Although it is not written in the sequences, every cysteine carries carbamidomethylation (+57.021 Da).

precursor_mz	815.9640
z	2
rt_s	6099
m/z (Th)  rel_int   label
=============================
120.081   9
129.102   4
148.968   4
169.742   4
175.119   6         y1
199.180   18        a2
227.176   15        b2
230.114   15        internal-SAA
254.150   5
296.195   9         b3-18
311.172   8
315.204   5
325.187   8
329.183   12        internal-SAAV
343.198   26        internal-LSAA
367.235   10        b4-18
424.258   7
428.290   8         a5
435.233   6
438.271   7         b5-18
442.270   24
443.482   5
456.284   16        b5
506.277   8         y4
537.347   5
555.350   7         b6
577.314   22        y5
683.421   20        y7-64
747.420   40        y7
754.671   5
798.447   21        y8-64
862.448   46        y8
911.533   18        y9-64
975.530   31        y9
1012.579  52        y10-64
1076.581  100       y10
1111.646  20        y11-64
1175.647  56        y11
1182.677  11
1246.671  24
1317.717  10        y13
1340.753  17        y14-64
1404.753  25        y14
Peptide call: ILSAAVTLDGLAAM(+15.99)LR, probability 99%
PTMs: oxidation on M14
Chemical formula: C71H127N19O22S
Precursor mass error: +0.7 ppm
Backbone bonds with an ion: 10 of 15
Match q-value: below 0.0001
From protein: Multi-pass transmembrane protein (TGME49_219270, A0A125YRY4)
Residues whose order the peaks leave open: G10-L11, A13-L15

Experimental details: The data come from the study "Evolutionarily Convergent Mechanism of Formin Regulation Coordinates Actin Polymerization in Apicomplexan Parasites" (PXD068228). Biological source: Toxoplasma gondii ME49. Proteins were cut into peptides with trypsin. Instrument for these spectra: Orbitrap Eclipse.